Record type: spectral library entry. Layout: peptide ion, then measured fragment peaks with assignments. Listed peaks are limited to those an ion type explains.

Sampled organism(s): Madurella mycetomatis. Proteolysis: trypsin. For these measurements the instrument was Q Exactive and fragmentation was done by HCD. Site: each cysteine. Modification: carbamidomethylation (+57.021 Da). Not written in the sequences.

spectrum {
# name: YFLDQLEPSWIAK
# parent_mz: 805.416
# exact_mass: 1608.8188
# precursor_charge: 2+
283.144  100 a2
701.400  67 y6
311.139  44 b2
233.165  31 int. FL-CO
159.092  30 Imm-W
357.178  27 int. LDQ
371.172  23 int. PSW
244.093  22 int. DQ
517.316  20 y4
353.161  20 int. PSW-H2O
261.160  19 int. FL
812.425  17 y7-H2O
484.255  14 int. PSWI
218.150  12 y2
943.527  11 y8
1054.552  10 y9-NH3
1186.625  10 y10
147.113  10 y1
830.440  9 y7
185.091  9 int. PS
604.344  9 y5
}
Probability correct: 99%

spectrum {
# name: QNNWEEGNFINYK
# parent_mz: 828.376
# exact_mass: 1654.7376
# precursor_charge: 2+
424.219  100 y3
159.092  76 Imm-W
310.176  75 y2
226.082  60 b2-NH3
340.125  51 b3-NH3
225.098  44 b2-H2O
147.112  42 y1
984.477  40 y8
319.139  40 int. GNF
537.300  39 y4
243.109  38 b2
407.193  38 y3-NH3
1113.525  35 y9
357.153  33 b3
855.435  32 y7
339.141  31 b3-H2O
430.169  25 int. NWE
954.375  24 b8-H2O
}
Probability correct: 99%

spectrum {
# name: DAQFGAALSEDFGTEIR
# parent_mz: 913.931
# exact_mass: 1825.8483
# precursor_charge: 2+
722.380  100 y6
175.119  86 y1
1365.657  82 y13
1053.486  70 y9
288.203  58 y2
1166.564  50 y10
159.077  48 a2
837.414  43 y7
187.071  34 b2
315.129  30 b3
276.136  26 int. FGA
}
Probability correct: 99%

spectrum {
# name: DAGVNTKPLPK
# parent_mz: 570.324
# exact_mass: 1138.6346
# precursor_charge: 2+
244.165  100 y2
244.093  68 b3
454.303  58 y4
187.071  57 b2
159.076  50 a2
797.488  35 y7
226.154  21 y2-H2O
315.165  16 a4
147.113  16 y1
683.448  14 y6
582.398  13 y5
216.098  12 a3
780.464  11 y7-NH3
953.573  9 y9
339.240  9 y3-H2O
230.150  7 int. TK
399.248  7 y7(2+)
211.145  7 int. PL
343.162  6 b4
357.249  5 y3
157.097  5 int. GV
372.187  5 int. GVNT
779.474  4 y7-H2O
}
Probability correct: 99%

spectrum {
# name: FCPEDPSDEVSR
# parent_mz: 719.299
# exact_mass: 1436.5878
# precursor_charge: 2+
789.373  100 y7
1130.495  33 y10
490.261  14 y4
904.403  13 y8
342.129  13 int. PED
199.108  11 int. PE-CO
227.102  7 int. PE
308.106  7 b2
429.159  7 int. EDPS
175.119  7 y1
771.363  6 y7-H2O
1033.436  5 y9
565.753  5 y10(2+)
280.111  5 a2
692.326  4 y6
361.221  3 y3
472.246  3 y4-H2O
}
Probability correct: 99%